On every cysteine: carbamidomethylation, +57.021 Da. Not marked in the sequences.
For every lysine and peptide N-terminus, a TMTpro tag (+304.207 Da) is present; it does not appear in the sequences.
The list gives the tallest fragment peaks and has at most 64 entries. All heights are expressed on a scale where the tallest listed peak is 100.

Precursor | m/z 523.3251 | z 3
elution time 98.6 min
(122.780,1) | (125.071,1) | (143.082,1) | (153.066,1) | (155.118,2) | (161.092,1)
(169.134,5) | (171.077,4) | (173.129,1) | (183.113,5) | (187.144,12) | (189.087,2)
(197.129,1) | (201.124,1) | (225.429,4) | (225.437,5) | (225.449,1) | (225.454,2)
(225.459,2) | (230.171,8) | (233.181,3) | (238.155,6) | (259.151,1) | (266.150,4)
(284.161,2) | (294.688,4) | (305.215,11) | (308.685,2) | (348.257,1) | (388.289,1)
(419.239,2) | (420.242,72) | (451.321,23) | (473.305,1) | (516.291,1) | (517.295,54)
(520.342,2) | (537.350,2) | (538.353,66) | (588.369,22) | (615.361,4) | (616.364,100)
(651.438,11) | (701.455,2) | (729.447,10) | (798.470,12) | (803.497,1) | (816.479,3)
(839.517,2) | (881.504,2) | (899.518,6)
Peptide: DPVLSTISK 99%
Mods: only the fixed ones | Chemical formula: C58[13C]14H124N12[15N]4O21 | Theoretical neutral mass: 1566.9478 Da | Precursor mass error: +3.6 ppm | Cleavages seen: 8 of 8 | From protein: Gamma-aminobutyric acid receptor subunit alpha-2 (Gabra2, P23576) | Position in protein: 381-389 | Order taken from the database: none
Peak labels:
161.092: internal ST-CO
169.134: internal PV-CO
171.077: internal ST-H2O
173.129: internal LS-CO
183.113: internal LS-H2O
189.087: internal ST
197.129: internal PV
201.124: internal LS
305.215: whole tag
420.242: b1
451.321: y1
517.295: b2
520.342: y2-H2O
538.353: y2
588.369: a3
616.364: b3
651.438: y3
701.455: a4
729.447: b4
798.470: b5-H2O
816.479: b5
839.517: y5
899.518: b6-H2O

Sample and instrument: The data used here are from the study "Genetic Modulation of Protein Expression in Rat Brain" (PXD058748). Organism(s): Rattus norvegicus. Recorded for this sample: material: whole brain. The digesting enzyme was trypsin. Acquired on Orbitrap Fusion with HCD.